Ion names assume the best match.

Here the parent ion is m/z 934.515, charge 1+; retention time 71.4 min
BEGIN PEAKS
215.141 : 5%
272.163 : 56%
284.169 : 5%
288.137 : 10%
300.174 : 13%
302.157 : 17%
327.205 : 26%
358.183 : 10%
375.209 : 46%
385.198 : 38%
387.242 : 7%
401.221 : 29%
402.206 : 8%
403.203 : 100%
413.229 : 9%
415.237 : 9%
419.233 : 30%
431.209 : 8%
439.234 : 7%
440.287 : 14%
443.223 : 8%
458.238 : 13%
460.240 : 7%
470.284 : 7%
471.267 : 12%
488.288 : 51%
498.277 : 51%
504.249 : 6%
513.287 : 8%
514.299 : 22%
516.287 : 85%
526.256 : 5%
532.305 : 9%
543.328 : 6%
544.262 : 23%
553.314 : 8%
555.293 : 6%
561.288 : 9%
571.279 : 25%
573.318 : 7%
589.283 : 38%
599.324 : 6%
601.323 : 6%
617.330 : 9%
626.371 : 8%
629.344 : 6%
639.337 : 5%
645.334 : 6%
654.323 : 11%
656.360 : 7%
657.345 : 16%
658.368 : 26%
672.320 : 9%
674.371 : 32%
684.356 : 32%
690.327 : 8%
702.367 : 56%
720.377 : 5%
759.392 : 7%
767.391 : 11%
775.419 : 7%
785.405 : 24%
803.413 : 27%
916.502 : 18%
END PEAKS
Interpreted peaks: 419.233 = y3, 720.377 = y6, 215.141 = b2, 272.163 = b3, 403.203 = b4, 516.287 = b5, 702.367 = b6, 803.413 = b7, 401.221 = y3-H2O, 514.299 = y4-H2O, 385.198 = b4-H2O, 498.277 = b5-H2O, 684.356 = b6-H2O, 785.405 = b7-H2O, 375.209 = a4, 488.288 = a5, 674.371 = a6, 775.419 = a7, 916.502 = parent-H2O, 288.137 = WT internal, 300.174 = IW internal, 302.157 = LGM internal, 415.237 = LGMI internal, 431.209 = MIW internal
Suggested sequence: TLGMIWTI (0.99)
Mods: none; Elemental formula: C44H71N9O11S; Backbone bonds with an ion: 6 of 7; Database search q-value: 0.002

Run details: The sample derives from Homo sapiens. Conditions of this sample: material: pancreatic islets; clinical group: non-diabetic donor; treatment: none (untreated); extract: HLA class I-bound peptides (W6/32 immunoprecipitation). Keep in mind that nobody digested this sample with a protease before measuring it. MS instrument: timsTOF SCP.